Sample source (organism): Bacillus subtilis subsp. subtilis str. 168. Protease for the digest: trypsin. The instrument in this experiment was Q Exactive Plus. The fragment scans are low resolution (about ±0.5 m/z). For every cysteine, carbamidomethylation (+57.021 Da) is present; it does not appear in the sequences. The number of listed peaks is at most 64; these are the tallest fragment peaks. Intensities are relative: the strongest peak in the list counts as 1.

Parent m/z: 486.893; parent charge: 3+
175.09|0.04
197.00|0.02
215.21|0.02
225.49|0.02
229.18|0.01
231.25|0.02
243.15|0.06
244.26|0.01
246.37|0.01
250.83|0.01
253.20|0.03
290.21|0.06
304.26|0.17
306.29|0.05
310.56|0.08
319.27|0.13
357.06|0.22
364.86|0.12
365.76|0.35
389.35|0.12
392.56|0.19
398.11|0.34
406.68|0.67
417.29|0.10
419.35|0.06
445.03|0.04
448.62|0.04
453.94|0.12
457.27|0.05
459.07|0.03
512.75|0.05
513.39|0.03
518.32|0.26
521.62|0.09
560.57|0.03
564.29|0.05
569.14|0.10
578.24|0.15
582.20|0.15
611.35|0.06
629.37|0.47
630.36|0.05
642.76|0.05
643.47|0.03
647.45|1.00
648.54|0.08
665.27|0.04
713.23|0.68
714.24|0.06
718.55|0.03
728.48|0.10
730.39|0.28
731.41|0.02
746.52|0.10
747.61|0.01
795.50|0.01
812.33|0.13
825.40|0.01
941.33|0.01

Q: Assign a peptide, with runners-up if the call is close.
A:
1) DHQSNMVETLER, 99%

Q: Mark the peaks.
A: 175.09 (y1); 253.20 (b2); 304.26 (y2); 357.06 (b6²⁺); 364.86 (y6-H2O²⁺); 398.11 (b7-H2O²⁺ or b7-NH3²⁺); 406.68 (b7²⁺); 417.29 (y3); 512.75 (b9-H2O²⁺); 518.32 (y4); 521.62 (b9²⁺); 564.29 (b5-H2O); 578.24 (b10²⁺); 582.20 (b5); 629.37 (y5-H2O); 642.76 (b11²⁺); 647.45 (y5); 648.54 (y5 13C); 713.23 (b6); 714.24 (b6 13C); 728.48 (y6-H2O); 746.52 (y6); 747.61 (y6 13C); 812.33 (b7); 941.33 (b8)

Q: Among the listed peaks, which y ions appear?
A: y1, y2, y3, y4, y5 and y6.

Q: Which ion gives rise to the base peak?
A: The peak at m/z 647.45 is y5: the last 5 residues (ETLER), charge 1+.